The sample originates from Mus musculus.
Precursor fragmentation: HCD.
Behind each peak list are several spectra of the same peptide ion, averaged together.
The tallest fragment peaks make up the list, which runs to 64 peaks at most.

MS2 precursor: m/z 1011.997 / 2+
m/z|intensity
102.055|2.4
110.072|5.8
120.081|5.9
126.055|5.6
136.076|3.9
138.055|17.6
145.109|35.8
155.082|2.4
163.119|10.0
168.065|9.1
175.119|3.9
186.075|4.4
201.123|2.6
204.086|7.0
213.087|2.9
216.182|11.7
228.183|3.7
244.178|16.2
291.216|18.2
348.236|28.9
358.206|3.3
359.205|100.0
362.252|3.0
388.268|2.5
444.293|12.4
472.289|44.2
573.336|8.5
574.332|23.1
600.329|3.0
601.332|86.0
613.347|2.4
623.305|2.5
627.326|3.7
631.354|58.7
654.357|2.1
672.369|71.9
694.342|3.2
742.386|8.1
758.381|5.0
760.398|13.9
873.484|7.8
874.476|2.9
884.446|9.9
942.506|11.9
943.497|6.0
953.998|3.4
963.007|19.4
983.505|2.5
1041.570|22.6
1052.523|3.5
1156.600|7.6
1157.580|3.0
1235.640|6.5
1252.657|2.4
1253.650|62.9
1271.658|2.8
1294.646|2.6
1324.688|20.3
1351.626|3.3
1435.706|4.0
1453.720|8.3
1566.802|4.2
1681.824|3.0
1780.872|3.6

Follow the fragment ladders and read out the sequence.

Precursor record: m/z 1011.997 | charge 2+ | neutral mass 2021.979 Da.

y ions: C-terminus first, starting mass water plus a proton (19.018):
y1 291.216: +272.198 = K(+144.10)
y2 348.236: +57.020 = G
y4 574.332: +226.096 = possibly E + P
y5 631.354: +57.022 = G
y6 760.398: +129.044 = E
y7 873.484: +113.086 = L/I
y(n) 1351.626: +478.142 = an unresolved gap
Taking the last y ion from MH+ leaves 671.36 = an unresolved gap

b ladder, starting at 1.007 for a proton, read from the N-terminus:
b1 244.178: +243.171 = V with the terminal +144.10
b2 359.205: +115.027 = D
b3 472.289: +113.084 = L/I
b4 601.332: +129.043 = E
b5 672.369: +71.037 = A
b7 884.446: +212.077 = possibly D + P

From b 884.446, y 873.484 and the neutral mass: 266.06 = possibly C + Y

Result: (+144.10)-VDLEA[212.077][266.06]LEG[226.096]GK(+144.10), incomplete where a mass is shown. L = Leu or Ile.

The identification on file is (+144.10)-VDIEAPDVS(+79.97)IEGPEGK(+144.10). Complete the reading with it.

212.077 = PD (calculated 212.080)
266.06 = VS(+79.97) (calculated 266.067)
226.096 = PE (calculated 226.095)
Peptide mass: 2021.980 Da (calculated).

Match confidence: high
Identified fragments: 102.055 [E immonium], 145.109 [whole tag], 155.082 [internal-GP], 213.087 [internal-PD], 216.182 [a1], 244.178 [b1], 291.216 [y1], 348.236 [y2], 359.205 [b2], 444.293 [a3], 472.289 [b3], 573.336 [a4], 574.332 [y4], 601.332 [b4], 613.347 [y5-H2O], 627.326 [y11-H3PO4^2], 631.354 [y5], 654.357 [b5-H2O], 672.369 [b5], 742.386 [y6-H2O], 760.398 [y6], 873.484 [y7], 874.476 [y7+i], 884.446 [b7], 942.506 [y8-H3PO4], 943.497 [y8-H3PO4+i], 963.007 [p-H3PO4^2], 1041.570 [y9-H3PO4], 1156.600 [y10-H3PO4], 1253.650 [y11-H3PO4], 1324.688 [y12-H3PO4], 1351.626 [y11], 1453.720 [y13-H3PO4], 1566.802 [y14-H3PO4]